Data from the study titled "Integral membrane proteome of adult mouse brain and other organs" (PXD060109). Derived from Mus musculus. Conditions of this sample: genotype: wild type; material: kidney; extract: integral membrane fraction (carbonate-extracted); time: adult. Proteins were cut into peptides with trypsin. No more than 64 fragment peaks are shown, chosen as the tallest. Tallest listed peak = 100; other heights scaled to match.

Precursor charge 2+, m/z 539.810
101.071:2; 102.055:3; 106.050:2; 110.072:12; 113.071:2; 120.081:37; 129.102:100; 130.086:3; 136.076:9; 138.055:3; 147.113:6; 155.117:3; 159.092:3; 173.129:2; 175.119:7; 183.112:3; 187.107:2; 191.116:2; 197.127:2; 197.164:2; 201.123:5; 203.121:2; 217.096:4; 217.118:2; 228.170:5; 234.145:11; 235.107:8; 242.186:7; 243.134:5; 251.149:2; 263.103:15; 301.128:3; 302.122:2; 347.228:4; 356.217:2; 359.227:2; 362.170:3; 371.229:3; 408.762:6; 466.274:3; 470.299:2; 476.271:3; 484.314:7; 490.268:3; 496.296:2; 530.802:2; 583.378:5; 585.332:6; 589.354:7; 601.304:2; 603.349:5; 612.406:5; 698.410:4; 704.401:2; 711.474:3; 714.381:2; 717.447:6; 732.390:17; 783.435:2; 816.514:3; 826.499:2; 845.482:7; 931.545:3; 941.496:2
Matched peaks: y1 (106.050), y2 (234.145), y3 (347.228), y4 (476.271), y5 (589.354), y6 (717.447), y6++ (359.227), y7 (816.514), y7++ (408.762), y8 (931.545), y8++ (466.274), b2 (263.103), b3 (362.170), b4 (490.268), b5 (603.349), b6 (732.390), b7 (845.482), y2-NH3 (217.118), b5-H2O (585.332), b6-H2O (714.381), a2 (235.107), a6 (704.401), precursor-H2O++ (530.802), internal IEI (356.217), internal KIE (371.229), internal VKIE (470.299), internal KIEI (484.314), imm E (102.055), imm F (120.081)
Call: FDVKIEIKS - high
Modified residues: none; Monoisotopic mass: 1077.6070 Da; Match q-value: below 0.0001; Source protein: Sodium/potassium-transporting ATPase subunit beta-1 (Atp1b1, P14094); Organism: Mus musculus; Precursor neutral mass: 1077.605 Da